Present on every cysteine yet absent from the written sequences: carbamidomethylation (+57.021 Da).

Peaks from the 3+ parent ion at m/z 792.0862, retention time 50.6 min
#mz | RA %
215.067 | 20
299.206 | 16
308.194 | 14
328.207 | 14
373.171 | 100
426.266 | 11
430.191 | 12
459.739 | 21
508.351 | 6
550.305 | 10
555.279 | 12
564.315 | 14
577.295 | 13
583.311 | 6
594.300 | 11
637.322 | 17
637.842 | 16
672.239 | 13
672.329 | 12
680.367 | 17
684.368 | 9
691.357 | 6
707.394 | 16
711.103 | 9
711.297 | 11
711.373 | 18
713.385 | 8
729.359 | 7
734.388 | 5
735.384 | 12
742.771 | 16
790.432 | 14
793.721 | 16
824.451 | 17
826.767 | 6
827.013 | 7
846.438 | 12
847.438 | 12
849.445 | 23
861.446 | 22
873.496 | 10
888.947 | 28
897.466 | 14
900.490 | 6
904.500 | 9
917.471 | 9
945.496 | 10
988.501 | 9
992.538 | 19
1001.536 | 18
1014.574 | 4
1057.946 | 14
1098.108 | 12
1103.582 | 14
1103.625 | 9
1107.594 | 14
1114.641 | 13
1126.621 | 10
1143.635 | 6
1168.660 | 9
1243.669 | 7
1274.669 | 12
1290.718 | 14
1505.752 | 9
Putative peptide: AIAAVADTFGALPARPGDPPLPGAE
ID confidence: 90%
Elemental formula: C107H168N28O33 | Theoretical neutral mass: 2373.2329 Da | Precursor error: +1.6 ppm | Explained intensity: 30% | Protein match: Peptidase, M16 family (CCNA_02721, A0A0H3CCX1) | Organism: Caulobacter vibrioides | Observed mass: 2373.237 Da | Cleavage: one end was not made by the enzyme | Stretches of unproven order: A1-V5, A6-T8, F9-G10, P13-G17, P20-L21, P22-E25
Fragment assignments: 308.194 int. PPL | 373.171 y4+ | 426.266 b5+ | 577.295 int. PGDPPL | 583.311 y6+ | 594.300 int. PARPGD | 637.322 y13++ | 680.367 y7+ | 713.385 b8+ | 790.432 b17++ | 917.471 b10+ | 988.501 b11+ | 992.538 b21-H2O++ | 1001.536 b21++

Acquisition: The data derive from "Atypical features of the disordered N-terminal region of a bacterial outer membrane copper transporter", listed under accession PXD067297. The sample material stems from Caulobacter vibrioides NA1000. Experimental condition: strain: NA1000; medium: PYE. Protein cleavage by trypsin. For these measurements the instrument was timsTOF Pro.